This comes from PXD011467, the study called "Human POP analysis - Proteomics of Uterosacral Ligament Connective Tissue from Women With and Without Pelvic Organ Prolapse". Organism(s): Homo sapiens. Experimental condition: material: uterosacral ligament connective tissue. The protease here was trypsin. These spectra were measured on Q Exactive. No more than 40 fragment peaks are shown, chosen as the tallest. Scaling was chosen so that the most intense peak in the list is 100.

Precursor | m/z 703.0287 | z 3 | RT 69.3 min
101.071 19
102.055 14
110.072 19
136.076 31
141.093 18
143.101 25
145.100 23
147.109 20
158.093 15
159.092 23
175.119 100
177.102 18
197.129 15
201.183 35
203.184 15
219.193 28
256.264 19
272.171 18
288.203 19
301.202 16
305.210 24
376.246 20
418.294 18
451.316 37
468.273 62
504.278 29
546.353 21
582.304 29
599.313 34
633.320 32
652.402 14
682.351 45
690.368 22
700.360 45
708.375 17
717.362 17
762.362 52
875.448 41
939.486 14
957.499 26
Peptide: (itraq8)-YMTISGFQIEETIDR, 99%
Modifications: an iTRAQ 8-plex tag on the N-terminus | Mass error: +1.5 ppm | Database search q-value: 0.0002 | Source protein: Annexin A5 (ANXA5, P08758) | Residues: 213-227 | Taxon: Homo sapiens | Neutral mass: 2106.064 Da
Interpreted peaks: 101.07 is Imm-Q; 102.06 is Imm-E; 136.08 is Imm-Y; 158.09 is y1-17; 175.12 is y1; 305.21 is intact tag; 468.27 is b1; 504.28 is y4; 599.31 is b2; 633.32 is y5; 682.35 is b3-18; 700.36 is b3; 762.36 is y6; 875.45 is y7; 939.49 is b6-18; 957.50 is b6